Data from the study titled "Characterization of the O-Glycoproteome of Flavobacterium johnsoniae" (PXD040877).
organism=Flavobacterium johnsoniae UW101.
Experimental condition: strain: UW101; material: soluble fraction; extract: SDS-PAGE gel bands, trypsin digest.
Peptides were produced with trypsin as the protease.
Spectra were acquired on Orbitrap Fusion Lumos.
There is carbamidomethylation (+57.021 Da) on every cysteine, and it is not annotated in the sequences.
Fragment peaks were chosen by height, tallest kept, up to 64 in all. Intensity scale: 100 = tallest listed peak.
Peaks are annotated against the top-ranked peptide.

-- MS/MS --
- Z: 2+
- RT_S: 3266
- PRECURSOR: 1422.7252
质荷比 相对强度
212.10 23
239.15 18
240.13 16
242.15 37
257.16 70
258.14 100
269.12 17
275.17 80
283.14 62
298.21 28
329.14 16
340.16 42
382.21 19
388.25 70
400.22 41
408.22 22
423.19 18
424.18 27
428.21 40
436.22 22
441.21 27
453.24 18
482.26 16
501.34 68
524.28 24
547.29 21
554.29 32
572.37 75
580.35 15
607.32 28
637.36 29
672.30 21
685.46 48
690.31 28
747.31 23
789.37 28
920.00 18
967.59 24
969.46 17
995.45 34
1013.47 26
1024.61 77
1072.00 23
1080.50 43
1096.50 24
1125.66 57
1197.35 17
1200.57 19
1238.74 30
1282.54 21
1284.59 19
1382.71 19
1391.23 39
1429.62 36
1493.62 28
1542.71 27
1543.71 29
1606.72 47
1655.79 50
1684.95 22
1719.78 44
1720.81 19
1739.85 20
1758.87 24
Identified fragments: 275.17 is y2+ +QK, 388.25 is y3+ +I, 501.34 is y4+ +L, 572.37 is y5+ +A, 685.46 is y6+ +L, 967.59 is y9+ +PNA, 1024.61 is y10+ +G, 1125.66 is y11+ +T, 1238.74 is y12+ +L, 1684.95 is y16+, 329.14 is b4+, 428.21 is b5+ +V, 690.31 is b7+ +FD, 789.37 is b8+ +V, 1013.47 is b10+ +SH, 1493.62 is b14+, 747.31 is b14++, 1606.72 is b15+ +L, 1719.78 is b16+ +L, 1080.50 is b21++, 257.16 is y2-H2O+, 258.14 is y2-NH3+, 672.30 is b7-H2O+, 995.45 is b10-H2O+, 1096.50 is b11-CH4SO+, 1429.62 is b14-CH4SO+, 1542.71 is b15-CH4SO+, 1655.79 is b16-CH4SO+, 1072.00 is b21-NH3++, 400.22 is a5+, 212.10 is internal-PN, 242.15 is internal-IQ, 269.12 is internal-GPN, 283.14 is internal-PNA, 298.21 is internal-LAL, 340.16 is internal-GPNA, 1543.71 is b15-CH4SO+ isotope
Call: N[+0.9840]GVGVFDVSHM[+15.9949]GEFLLTGPNALALIQK
How sure: good
Modified residues: deamidation on N1 and oxidation on M11 | Error: -5.9 ppm | Intensity explained: 73% | Backbone bonds with an ion: 16 of 26 | Species: Flavobacterium johnsoniae | Precursor neutral mass: 2843.436 Da | Stretches of unproven order: N1-G4, F6-D7, S9-H10, G12-F14, P19-A21, Q26-K27